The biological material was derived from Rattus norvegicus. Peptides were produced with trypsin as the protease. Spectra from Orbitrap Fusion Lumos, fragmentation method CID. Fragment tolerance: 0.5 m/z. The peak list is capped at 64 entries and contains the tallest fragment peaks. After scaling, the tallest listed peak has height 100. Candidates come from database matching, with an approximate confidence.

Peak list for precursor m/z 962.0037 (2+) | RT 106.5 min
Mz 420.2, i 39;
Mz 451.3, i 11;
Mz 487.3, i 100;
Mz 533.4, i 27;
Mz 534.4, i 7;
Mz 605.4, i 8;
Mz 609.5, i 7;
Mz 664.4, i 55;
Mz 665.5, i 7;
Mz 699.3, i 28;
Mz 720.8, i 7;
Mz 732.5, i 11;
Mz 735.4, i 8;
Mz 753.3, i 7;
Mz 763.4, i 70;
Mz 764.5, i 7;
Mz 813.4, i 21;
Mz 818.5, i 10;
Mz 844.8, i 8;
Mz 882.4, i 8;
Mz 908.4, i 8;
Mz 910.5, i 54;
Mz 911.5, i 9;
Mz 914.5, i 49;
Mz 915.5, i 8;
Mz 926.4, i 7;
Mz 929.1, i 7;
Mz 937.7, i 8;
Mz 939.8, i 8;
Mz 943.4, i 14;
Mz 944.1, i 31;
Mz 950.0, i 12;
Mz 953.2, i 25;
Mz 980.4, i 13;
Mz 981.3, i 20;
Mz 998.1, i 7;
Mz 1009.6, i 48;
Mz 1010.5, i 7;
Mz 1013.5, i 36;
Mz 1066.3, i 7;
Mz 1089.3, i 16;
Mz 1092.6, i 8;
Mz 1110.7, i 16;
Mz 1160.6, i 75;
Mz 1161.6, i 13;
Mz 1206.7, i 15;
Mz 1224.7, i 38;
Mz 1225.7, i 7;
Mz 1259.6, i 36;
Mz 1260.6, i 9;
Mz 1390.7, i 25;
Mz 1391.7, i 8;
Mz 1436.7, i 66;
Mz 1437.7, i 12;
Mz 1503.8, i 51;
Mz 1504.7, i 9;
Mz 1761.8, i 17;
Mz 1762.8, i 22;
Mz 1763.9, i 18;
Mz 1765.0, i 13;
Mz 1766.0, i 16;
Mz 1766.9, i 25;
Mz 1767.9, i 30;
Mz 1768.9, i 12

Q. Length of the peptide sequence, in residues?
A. 15 residues in total.

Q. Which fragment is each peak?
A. 487.3 y5, 699.3 y7, 813.4 y8, 914.5 y9, 1013.5 y10, 1160.6 y11, 1259.6 y12, 1390.7 y13, 1503.8 y14, 420.2 b1, 533.4 b2, 664.4 b3, 763.4 b4, 910.5 b5, 1009.6 b6, 1110.7 b7, 1224.7 b8, 1436.7 b10, 1092.6 b7-H2O, 1206.7 b8-H2O, 735.4 a4, 882.4 a5, 953.2 precursor-H2O++, 534.4 b2 M+1, 665.5 b3 M+1, 764.5 b4 M+1, 911.5 b5 M+1, 915.5 y9 M+1, 1010.5 b6 M+1, 1161.6 y11 M+1, 1225.7 b8 M+1, 1260.6 y12 M+1, 1391.7 y13 M+1, 1437.7 b10 M+1, 1504.7 y14 M+1

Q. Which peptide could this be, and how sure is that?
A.
  (+304.21)-DLMVFVTNPDGSPAR | 99%

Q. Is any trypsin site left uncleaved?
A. Zero.